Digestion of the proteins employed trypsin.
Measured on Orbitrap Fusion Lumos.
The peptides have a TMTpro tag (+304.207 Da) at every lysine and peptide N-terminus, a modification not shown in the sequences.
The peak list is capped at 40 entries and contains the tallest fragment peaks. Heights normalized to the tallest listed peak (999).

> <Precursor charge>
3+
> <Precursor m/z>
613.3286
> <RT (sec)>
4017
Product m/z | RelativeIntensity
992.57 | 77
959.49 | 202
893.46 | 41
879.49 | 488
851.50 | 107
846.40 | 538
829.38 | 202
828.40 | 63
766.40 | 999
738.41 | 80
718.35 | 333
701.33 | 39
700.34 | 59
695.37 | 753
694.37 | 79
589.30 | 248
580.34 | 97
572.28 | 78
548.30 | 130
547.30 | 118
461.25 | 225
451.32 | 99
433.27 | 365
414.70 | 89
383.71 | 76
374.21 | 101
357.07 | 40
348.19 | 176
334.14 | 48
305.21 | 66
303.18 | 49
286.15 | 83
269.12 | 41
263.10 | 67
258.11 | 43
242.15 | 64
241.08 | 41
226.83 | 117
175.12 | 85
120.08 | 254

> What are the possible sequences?
QFDALLQEQSAQR
Confidence in the match: high

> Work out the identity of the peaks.
b4	766.40
b3	695.37
y7	846.40
b5	879.49
b1	433.27
y6	718.35
imm(F)	120.08
y5	589.30
y4	461.25
y8	959.49
y7-NH3	829.38
a5	851.50
y3	374.21
b2	580.34
y7-H2O++	414.70
y1	175.12
y2-NH3	286.15
a4	738.41
y5-NH3	572.28
b6	992.57
FD internal	263.10
whole tag	305.21
LQ internal	242.15
y7-H2O	828.40
y6-H2O	700.34
y2	303.18
FDA internal	334.14
QE internal	258.11